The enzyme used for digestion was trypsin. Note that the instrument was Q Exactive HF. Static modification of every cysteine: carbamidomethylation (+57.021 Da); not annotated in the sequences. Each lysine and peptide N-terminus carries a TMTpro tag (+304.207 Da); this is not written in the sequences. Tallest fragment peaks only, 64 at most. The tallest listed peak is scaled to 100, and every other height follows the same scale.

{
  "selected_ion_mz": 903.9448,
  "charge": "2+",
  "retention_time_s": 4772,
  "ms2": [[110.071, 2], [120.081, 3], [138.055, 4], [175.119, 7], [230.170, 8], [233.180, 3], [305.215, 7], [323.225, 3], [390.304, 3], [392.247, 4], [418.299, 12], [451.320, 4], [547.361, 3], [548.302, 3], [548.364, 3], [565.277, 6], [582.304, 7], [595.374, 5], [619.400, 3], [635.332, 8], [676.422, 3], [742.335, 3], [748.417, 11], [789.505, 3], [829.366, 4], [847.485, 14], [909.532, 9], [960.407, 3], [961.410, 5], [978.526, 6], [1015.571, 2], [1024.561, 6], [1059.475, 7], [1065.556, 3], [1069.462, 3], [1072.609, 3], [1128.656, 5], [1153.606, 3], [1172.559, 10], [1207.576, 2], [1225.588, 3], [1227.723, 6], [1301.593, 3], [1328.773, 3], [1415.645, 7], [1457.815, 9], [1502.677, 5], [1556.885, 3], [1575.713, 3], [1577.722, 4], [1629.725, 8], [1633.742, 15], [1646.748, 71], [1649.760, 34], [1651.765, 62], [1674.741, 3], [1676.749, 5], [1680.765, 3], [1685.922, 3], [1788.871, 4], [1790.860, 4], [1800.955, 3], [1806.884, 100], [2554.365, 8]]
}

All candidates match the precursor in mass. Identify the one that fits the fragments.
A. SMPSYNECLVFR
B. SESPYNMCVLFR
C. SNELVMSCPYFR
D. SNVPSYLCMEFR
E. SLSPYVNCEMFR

C
Compare the matched b and y ions: 3 for A, 3 for B, 16 for C, 4 for D and 3 for E.

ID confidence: very high
Marked peaks:
m/z 120.081: imm(F)
m/z 175.119: y1+
m/z 305.215: cleaved tag
m/z 392.247: b1+
m/z 565.277: y4-NH3+
m/z 582.304: y4+
m/z 635.332: b3+
m/z 742.335: y5+
m/z 748.417: b4+
m/z 829.366: y6+
m/z 847.485: b5+
m/z 960.407: y7+
m/z 978.526: b6+
m/z 1059.475: y8+
m/z 1065.556: b7+
m/z 1172.559: y9+
m/z 1207.576: b8-H2O+
m/z 1225.588: b8+
m/z 1301.593: y10+
m/z 1415.645: y11+
m/z 1806.884: precursor+